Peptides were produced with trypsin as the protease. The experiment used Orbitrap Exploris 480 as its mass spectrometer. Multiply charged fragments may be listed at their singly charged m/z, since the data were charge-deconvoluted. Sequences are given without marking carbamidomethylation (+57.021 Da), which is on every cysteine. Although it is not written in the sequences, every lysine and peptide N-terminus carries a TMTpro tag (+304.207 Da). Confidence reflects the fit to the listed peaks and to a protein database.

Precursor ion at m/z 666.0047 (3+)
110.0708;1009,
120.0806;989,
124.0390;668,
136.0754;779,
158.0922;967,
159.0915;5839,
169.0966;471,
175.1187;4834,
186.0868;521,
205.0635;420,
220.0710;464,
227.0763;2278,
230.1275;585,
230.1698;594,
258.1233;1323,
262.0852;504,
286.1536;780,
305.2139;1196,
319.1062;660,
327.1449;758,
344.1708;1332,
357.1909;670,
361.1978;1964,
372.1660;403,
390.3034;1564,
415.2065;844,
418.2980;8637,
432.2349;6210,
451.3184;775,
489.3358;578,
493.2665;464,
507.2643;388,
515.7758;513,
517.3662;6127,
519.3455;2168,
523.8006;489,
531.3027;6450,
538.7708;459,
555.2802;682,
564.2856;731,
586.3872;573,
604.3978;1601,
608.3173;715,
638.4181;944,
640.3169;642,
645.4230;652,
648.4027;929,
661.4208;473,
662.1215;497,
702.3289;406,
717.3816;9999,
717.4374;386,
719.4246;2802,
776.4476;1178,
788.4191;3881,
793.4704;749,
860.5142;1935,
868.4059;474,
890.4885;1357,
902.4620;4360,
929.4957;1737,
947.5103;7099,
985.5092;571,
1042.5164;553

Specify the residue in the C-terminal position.
Arginine, written R.

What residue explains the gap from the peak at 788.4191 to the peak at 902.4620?
The distance between the peaks is 114.0429, which fits the residue mass of asparagine (N), 114.0429.

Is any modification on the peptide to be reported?
Yes, the peptide carries oxidation on M8.

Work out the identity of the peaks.
- y5, 717.3816
- b1, 418.2980
- b7, 947.5103
- y4, 531.3027
- y3, 432.2349
- b2, 517.3662
- imm. W, 159.0915
- y1, 175.1187
- y7, 902.4620
- y6, 788.4191
- b4, 719.4246
- y2, 361.1978
- b7-H2O, 929.4957
- b3, 604.3978
- a1, 390.3034
- b6, 890.4885
- y2-NH3, 344.1708
- int. AW, 258.1233
- whole tag, 305.2139
- b5, 776.4476
- y1-NH3, 158.0922
- y3-NH3, 415.2065
- int. WV, 286.1536
- int. AWV, 357.1909
- int. NGM[Oxidation], 319.1062
- int. AW-CO, 230.1275
- b3-H2O, 586.3872
- y9-CH4SO, 1042.5164
- int. NA, 186.0868
- int. M[Oxidation]N, 262.0852
- int. GM[Oxidation], 205.0635
- int. NAW, 372.1660

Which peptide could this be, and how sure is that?
IVSDGNGM[Oxidation]NAWVAWR, confident, 99%